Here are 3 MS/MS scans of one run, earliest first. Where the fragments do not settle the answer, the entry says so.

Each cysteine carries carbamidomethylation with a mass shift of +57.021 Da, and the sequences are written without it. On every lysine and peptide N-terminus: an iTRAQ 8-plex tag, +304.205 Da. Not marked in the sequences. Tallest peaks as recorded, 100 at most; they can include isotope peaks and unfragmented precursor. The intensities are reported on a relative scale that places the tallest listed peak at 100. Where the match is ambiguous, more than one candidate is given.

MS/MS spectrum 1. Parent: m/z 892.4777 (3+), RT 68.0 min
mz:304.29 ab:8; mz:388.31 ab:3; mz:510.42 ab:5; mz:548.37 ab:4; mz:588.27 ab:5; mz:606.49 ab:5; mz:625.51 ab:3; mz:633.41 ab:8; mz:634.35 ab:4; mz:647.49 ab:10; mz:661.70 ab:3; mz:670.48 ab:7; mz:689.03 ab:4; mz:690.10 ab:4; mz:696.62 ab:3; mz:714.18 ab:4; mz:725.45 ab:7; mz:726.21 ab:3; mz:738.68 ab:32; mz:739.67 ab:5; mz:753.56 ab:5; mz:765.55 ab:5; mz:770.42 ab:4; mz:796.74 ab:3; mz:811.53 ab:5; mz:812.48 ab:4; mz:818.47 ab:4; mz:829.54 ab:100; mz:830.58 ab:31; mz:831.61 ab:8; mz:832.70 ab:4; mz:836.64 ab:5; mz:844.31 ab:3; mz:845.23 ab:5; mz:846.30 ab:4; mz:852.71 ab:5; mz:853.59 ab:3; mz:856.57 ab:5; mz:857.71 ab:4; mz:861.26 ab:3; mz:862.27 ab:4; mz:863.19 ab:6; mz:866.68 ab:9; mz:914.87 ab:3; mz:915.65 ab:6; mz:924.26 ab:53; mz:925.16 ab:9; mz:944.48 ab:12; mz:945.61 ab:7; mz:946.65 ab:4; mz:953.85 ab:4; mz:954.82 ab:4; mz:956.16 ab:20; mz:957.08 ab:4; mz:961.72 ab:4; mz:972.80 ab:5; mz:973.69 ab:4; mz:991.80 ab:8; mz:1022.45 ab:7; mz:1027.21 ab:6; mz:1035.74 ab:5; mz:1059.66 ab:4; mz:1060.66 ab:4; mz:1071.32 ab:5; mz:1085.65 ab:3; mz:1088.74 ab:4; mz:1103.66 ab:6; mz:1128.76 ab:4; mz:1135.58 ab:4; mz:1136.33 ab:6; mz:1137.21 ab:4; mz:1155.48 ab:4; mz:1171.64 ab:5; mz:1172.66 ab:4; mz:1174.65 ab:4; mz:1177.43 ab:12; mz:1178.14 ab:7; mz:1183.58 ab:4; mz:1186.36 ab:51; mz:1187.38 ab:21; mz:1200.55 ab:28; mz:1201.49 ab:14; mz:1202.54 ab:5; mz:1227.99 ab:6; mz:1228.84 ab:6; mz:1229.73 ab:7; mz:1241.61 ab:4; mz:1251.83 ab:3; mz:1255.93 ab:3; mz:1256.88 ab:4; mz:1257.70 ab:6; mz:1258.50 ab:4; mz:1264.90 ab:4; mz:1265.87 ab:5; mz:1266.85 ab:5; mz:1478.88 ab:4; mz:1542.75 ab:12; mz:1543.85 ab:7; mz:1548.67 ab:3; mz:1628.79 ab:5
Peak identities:
| m/z | ion |
|---|---|
| 304.29 | y2 +ER |
| 633.41 | y5 +SIE |
| 829.54 | y7 +PV |
| 944.48 | y8 +D |
| 689.03 | y9(2+) +K |
| 738.68 | y10(2+) +V |
| 1035.74 | y14(2+) |
| 606.49 | b3 +TSI |
| 753.56 | b4 +F |
| 1085.65 | b6 +W(+31.99)N |
| 1200.55 | b7 +D |
| 866.68 | b9(2+) +VK |
| 924.26 | b10(2+) +D |
| 1186.36 | b15(2+) |
| 811.53 | y7-H2O |
| 634.35 | y5 iso1 |
| 830.58 | y7 iso1 |
| 945.61 | y8 iso1 |
| 1201.49 | b7 iso1 |
Best match: TSIFW(+31.99)NDVKDPVSIEER (highly likely)
PTMs: dioxidation on W5; Matched intensity: 47%; Bonds covered: 9 of 16; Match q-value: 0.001; From protein: Eukaryotic translation initiation factor 3 subunit B (Eif3b, Q4G061); Position in protein: 299-315

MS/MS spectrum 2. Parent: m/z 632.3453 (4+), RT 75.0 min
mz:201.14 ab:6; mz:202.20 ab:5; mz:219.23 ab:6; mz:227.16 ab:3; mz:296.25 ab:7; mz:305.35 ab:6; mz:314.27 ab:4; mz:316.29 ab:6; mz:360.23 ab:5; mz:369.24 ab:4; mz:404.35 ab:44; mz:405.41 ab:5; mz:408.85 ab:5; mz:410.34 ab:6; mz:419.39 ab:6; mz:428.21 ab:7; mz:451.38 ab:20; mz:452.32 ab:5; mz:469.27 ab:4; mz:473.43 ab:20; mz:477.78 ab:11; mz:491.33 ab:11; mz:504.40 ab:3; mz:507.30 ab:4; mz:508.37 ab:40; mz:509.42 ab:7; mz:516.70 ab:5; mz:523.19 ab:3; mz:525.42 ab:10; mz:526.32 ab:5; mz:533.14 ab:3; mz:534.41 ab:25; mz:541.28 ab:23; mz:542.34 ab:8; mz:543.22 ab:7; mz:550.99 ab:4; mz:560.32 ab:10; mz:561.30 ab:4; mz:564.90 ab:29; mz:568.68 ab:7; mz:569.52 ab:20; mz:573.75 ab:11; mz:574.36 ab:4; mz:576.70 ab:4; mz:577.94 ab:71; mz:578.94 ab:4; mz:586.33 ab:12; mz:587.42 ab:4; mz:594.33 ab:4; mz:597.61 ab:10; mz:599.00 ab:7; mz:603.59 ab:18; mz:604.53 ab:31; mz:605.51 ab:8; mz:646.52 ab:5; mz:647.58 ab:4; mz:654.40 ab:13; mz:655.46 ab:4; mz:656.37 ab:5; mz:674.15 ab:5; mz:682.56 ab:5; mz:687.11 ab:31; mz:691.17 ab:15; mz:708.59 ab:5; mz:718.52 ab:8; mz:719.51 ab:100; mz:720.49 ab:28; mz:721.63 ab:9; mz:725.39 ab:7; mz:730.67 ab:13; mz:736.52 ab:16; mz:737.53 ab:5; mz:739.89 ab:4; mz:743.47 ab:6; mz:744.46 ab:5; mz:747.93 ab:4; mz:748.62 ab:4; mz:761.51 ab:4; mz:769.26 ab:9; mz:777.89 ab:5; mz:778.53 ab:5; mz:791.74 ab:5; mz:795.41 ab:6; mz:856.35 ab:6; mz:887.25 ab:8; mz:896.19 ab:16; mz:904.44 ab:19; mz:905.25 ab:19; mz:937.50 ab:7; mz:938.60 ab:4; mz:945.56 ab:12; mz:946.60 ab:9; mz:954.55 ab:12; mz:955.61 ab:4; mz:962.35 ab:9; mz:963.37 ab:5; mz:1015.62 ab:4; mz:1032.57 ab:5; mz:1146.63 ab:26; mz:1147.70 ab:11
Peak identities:
| m/z | ion |
|---|---|
| 451.38 | y1 +K |
| 508.37 | y2 +G |
| 736.52 | y4 +NN |
| 954.55 | y5 +W(+31.99) |
| 477.78 | y5(2+) |
| 534.41 | y6(2+) +I |
| 577.94 | y7(2+) +S |
| 691.17 | y9(2+) +II |
| 747.93 | y10(2+) +N |
| 904.44 | y13(2+) +PES |
| 962.35 | y14(2+) +D |
| 404.35 | b1 +V |
| 491.33 | b2 +S |
| 604.53 | b3 +I |
| 719.51 | b4 +D |
| 945.56 | b6 +PE |
| 1032.57 | b7 +S |
| 1146.63 | b8 +N |
| 573.75 | b8(2+) |
| 687.11 | b10(2+) +II |
| 730.67 | b11(2+) +S |
| 896.19 | b13(2+) +IW(+31.99) |
| 718.52 | y4-H2O |
| 937.50 | y5-NH3 |
| 564.90 | b8-H2O(2+) |
| 473.43 | b2-H2O or b6(2+) |
| 405.41 | b1 iso1 |
| 452.32 | y1 iso1 |
| 509.42 | y2 iso1 |
| 605.51 | b3 iso1 |
| 720.49 | b4 iso1 |
| 737.53 | y4 iso1 |
| 938.60 | y5-NH3 iso1 |
| 946.60 | b6 iso1 |
| 955.61 | y5 iso1 |
| 1147.70 | b8 iso1 |
Best match: VSIDPESNIISIW(+31.99)NNGK (highly likely)
PTMs: dioxidation on W13; Matched intensity: 62%; Bonds covered: 13 of 16; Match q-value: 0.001

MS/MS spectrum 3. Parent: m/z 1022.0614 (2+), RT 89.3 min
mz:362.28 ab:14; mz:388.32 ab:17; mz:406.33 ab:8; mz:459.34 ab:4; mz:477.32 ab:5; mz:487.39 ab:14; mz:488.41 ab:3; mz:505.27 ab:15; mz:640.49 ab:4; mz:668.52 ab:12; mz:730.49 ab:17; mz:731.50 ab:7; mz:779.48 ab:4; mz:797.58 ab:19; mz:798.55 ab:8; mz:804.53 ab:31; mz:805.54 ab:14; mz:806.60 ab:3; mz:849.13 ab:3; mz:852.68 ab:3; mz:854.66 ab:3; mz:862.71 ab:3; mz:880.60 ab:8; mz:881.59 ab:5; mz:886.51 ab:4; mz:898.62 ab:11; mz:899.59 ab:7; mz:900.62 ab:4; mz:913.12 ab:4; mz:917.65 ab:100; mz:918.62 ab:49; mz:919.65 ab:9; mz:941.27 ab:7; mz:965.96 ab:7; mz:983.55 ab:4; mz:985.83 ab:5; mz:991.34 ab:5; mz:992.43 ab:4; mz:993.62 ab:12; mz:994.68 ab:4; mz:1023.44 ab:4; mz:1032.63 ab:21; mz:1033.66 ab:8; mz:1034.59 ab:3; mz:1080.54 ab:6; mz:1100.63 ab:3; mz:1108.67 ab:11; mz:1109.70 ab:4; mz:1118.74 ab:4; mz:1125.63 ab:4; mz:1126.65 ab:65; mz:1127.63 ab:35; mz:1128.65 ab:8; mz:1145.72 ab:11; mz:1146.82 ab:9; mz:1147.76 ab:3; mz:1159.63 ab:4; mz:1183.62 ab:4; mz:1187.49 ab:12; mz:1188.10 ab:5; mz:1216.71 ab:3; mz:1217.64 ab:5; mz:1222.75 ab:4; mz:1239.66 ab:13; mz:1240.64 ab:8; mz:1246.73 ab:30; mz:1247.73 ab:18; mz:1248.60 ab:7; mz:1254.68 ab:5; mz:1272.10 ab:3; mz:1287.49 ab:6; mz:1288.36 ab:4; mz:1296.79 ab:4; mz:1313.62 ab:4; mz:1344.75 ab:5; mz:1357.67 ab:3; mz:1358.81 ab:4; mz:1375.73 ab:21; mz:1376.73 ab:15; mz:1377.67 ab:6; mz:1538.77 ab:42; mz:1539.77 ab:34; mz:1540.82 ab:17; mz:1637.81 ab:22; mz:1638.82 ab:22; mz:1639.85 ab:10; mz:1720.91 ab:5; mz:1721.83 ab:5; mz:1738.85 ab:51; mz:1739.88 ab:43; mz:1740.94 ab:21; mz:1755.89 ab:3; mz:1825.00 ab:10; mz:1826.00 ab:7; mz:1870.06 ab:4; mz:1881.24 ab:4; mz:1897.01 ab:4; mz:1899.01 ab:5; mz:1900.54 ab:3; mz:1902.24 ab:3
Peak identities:
| m/z | ion |
|---|---|
| 804.53 | y6 |
| 917.65 | y7 +I |
| 459.34 | y7(2+) |
| 1032.63 | y8 +D |
| 1145.72 | y9 +L |
| 1246.73 | y10 +T |
| 1375.73 | y11 +E |
| 1538.77 | y12 +Y |
| 1637.81 | y13 +V |
| 406.33 | b1 +T |
| 505.27 | b2 +V |
| 668.52 | b3 +Y |
| 797.58 | b4 +E |
| 898.62 | b5 +T |
| 1126.65 | b7 +LD |
| 1239.66 | b8 +I |
| 1296.79 | b9 +G |
| 1755.89 | b12 +W(+31.99)QL |
| 730.49 | y5-NH3 |
| 1357.67 | y11-H2O |
| 1358.81 | y11-NH3 |
| 487.39 | b2-H2O |
| 779.48 | b4-H2O |
| 880.60 | b5-H2O |
| 993.62 | b6-H2O |
| 1108.67 | b7-H2O |
| 1738.85 | b12-NH3 |
| 477.32 | a2 |
| 640.49 | a3 |
| 983.55 | a6 |
| 488.41 | b2-H2O iso1 |
| 731.50 | y5-NH3 iso1 |
| 798.55 | b4 iso1 |
| 805.54 | y6 iso1 |
| 881.59 | b5-H2O iso1 |
| 918.62 | y7 iso1 |
| 994.68 | b6-H2O iso1 |
| 1033.66 | y8 iso1 |
| 1109.70 | b7-H2O iso1 |
| 1127.63 | b7 iso1 |
| 1146.82 | y9 iso1 |
| 1240.64 | b8 iso1 |
| 1247.73 | y10 iso1 |
| 1376.73 | y11 iso1 |
| 1539.77 | y12 iso1 |
| 1638.82 | y13 iso1 |
| 1739.88 | b12-NH3 iso1 |
Best match: TVYETLDIGW(+31.99)QLLR (more likely than not)

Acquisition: The sample under study is from Rattus rattus. Sample conditions: material: INS-1E insulinoma cells; strain: INS-1E. Digestion protease: trypsin. Acquired on LTQ Orbitrap Velos with CID. Low-resolution MS/MS; allow 0.5 m/z on fragment masses.